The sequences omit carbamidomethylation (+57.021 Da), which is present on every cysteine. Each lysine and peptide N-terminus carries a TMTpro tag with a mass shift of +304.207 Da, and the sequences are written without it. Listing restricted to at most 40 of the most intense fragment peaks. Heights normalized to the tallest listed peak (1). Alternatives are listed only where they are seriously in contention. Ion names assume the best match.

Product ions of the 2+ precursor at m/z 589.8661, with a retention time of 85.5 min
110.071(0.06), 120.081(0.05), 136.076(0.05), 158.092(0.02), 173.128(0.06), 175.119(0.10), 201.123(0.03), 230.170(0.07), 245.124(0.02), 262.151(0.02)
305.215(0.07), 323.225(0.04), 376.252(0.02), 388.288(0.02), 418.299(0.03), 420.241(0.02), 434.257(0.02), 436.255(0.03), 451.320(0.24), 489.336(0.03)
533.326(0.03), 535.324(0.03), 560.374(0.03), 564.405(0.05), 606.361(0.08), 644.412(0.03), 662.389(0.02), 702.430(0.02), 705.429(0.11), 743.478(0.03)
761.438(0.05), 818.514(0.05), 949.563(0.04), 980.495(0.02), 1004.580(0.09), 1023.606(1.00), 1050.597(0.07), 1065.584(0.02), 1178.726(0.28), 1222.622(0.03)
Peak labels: 175.12 y1 +R, 262.15 y2 +S, 644.41 y6, 743.48 y7 +V, 436.26 b1 +M, 535.32 b2 +V, 606.36 b3 +A, 705.43 b4 +V, 818.51 b5 +L, 158.09 y1-17, 245.12 y2-17, 1178.73 prec, 305.22 whole tag
ID: MVAVLVSR - almost certain, 99%
Mods: only the fixed ones
Formula: C46[13C]7H96N12[15N]2O13S
Monoisotopic mass: 1177.7178 Da
Precursor error: -0.1 ppm
Protein's organism: Mus musculus
Neutral mass: 1177.718 Da
Order not shown by the fragments: none

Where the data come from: Organism: Mus musculus. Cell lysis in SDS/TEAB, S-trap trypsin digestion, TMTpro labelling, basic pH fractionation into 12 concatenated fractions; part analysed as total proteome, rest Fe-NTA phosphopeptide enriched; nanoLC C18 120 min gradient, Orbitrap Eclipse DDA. The sample: material: chondrocytes; extract: total protein (unenriched); fraction: 08. Proteins were cut into peptides with trypsin.